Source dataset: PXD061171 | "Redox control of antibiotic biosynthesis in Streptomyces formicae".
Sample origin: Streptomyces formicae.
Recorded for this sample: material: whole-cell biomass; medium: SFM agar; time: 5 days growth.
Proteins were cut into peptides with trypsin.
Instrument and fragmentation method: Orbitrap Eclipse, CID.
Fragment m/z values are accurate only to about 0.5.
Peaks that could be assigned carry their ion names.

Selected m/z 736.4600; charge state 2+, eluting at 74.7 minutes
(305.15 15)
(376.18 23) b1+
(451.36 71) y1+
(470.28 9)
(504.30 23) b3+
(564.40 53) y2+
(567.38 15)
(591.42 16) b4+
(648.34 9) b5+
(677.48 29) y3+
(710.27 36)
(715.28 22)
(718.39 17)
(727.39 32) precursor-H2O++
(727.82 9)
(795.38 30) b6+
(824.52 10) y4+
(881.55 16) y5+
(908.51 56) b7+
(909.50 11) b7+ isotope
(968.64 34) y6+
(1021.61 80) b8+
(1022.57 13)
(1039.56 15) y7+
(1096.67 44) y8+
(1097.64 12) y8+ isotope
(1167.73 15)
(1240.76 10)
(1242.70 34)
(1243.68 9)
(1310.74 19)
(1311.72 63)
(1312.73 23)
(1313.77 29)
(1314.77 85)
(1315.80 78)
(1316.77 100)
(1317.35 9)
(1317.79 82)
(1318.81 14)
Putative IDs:
1) (tmtpro)-AGASGFLLK(tmtpro) - medium, 65%
2) (tmtpro)-AGASGFLIK(tmtpro) - very low, 30%
I/L variants: identical fragment masses.